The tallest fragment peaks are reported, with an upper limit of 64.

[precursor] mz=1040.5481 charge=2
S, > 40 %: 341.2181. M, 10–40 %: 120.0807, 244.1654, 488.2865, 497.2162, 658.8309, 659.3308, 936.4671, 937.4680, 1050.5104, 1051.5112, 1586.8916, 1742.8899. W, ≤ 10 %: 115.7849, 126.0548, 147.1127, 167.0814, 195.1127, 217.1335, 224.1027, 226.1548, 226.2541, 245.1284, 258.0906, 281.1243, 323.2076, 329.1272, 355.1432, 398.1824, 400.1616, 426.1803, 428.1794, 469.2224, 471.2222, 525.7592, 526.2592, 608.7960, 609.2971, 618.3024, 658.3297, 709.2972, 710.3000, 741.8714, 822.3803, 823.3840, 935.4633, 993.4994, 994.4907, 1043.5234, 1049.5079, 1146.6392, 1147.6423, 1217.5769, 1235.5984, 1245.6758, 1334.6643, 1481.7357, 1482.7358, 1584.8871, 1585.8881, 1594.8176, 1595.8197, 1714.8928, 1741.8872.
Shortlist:
#1 PPC[Carbamidomethyl]AAPDLLGGPSVFIFPPK (confidence 0.99)
Modified residues: carbamidomethylation on C3
Formula: C99H150N22O25S
Backbone bonds with an ion: 12 of 19
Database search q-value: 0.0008
Measured neutral mass: 2079.082 Da
Termini: one end was not made by the enzyme
Explained peaks: [(120.0807, "Imm-F"), (147.1127, "y1+"), (195.1127, "b2+"), (226.1548, "y2-H2O+"), (244.1654, "y2+"), (323.2076, "y3-H2O+"), (329.1272, "internal PC[Carbamidomethyl]A"), (341.2181, "y3+"), (355.1432, "b3+"), (398.1824, "a4+"), (400.1616, "internal PC[Carbamidomethyl]AA"), (426.1803, "b4+"), (469.2224, "a5+"), (488.2865, "y4+"), (497.2162, "b5+"), (709.2972, "b7+"), (822.3803, "b8+"), (935.4633, "b9+"), (1049.5079, "b11+")]

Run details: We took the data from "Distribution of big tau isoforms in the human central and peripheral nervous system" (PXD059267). The sample is from Homo sapiens. Peptides were generated by digestion with trypsin. Instrument used: Orbitrap Exploris 480. Fragmentation used: HCD.